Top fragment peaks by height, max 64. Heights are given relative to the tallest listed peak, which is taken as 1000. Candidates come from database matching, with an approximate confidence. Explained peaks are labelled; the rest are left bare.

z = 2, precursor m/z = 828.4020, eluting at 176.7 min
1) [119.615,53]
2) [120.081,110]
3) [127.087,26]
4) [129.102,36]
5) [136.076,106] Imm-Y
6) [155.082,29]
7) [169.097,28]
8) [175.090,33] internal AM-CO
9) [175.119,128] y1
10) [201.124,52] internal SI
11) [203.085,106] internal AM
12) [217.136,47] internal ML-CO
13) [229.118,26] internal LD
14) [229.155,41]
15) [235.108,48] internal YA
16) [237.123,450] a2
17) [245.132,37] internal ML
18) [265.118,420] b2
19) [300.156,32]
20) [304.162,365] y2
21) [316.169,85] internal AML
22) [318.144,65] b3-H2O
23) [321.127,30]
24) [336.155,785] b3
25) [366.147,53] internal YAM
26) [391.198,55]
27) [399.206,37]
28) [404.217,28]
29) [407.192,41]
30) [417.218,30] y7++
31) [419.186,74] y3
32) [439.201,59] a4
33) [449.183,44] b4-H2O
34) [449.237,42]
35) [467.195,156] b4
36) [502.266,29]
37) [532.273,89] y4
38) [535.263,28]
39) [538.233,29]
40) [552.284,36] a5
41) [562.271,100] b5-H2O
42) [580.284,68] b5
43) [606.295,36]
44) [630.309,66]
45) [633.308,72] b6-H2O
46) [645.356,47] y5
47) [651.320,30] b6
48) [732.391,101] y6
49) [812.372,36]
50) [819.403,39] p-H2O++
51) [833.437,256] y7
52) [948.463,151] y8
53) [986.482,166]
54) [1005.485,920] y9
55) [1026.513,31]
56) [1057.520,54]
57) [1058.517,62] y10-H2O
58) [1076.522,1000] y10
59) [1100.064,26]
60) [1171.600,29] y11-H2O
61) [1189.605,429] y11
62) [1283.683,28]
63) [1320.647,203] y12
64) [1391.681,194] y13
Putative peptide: TYAMLAGDTSILDER, near certain
Chemical formula: C70H114N18O26S | Monoisotopic mass: 1654.7872 Da | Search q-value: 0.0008 | Observed mass: 1654.789 Da | Cleavage: one end was not made by the enzyme | Stretches of unproven order: T1-Y2

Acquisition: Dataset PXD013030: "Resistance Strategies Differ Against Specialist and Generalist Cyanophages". Recorded for this sample: organism: Synechococcus; treatment: cyanophage infection. The proteins were cleaved with trypsin. For these measurements the instrument was Q Exactive and fragmentation was done by HCD.